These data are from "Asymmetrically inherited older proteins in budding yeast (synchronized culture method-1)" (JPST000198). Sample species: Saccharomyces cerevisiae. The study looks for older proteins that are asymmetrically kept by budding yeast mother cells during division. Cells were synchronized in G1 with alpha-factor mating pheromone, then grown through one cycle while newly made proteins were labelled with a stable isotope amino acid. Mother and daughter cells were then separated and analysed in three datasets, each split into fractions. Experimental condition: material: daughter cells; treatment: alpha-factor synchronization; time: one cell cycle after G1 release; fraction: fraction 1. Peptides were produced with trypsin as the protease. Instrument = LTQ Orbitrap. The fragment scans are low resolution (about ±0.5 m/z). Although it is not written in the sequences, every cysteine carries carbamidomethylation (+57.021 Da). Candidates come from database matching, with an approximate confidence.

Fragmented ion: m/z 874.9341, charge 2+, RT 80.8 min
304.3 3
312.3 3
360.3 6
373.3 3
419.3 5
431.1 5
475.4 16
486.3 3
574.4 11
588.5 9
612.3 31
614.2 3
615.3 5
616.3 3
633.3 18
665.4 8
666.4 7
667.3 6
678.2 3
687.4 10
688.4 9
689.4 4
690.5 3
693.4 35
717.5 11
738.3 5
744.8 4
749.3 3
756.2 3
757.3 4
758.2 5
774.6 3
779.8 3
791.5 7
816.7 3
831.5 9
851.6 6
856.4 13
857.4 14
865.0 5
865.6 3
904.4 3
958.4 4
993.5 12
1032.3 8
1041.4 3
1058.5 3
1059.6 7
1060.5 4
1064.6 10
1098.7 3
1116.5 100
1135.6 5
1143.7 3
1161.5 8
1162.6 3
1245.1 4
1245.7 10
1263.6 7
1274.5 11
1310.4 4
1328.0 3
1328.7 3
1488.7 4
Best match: LFDQEPDLTEEALTK - secure, 99%
Modifications: none
Calculated monoisotopic mass: 1747.8516 Da
Intensity explained: 34%
Cleavages seen: 6 of 14
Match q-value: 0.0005
Taxon: Saccharomyces cerevisiae
Matched peaks: b(4)-H2O 486.3 | b(5)-H2O 615.3 | b(5) 633.3 | y(12)^2 687.4 | y(6) 690.5 | y(7) 791.5 | b(8) 958.4 | b(9) 1059.6 | b(9) M+1 1060.5 | y(10)-H2O 1098.7 | y(10) 1116.5 | y(11) 1245.7 | y(13) 1488.7